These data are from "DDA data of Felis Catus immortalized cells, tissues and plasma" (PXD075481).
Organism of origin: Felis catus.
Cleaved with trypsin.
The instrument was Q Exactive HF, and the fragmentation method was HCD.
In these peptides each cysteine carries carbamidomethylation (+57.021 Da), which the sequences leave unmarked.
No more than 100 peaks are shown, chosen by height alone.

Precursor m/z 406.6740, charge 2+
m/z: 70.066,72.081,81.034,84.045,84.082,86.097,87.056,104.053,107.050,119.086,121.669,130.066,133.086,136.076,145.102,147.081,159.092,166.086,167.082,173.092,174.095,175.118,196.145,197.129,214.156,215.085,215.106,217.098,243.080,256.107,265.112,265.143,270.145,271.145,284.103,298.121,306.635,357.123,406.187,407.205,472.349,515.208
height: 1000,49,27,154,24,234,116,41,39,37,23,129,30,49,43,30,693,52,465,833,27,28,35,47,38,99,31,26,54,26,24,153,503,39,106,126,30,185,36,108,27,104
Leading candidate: [Gln->pyro-Glu]-QMNWPPG [probable]
Formula: C37H49N9O10S; Calculated monoisotopic mass: 811.3323 Da; Intensity explained: 63%; Residues whose order the peaks leave open: Q1-M2, P6-G7
Fragment matches: y2 173.092, y3 270.145, b2 243.080, b3 357.123, a1 84.045, a2 215.085, imm. P 70.066, imm. N 87.056, imm. M 104.053, imm. W 159.092, y2 isotope 174.095, y3 isotope 271.145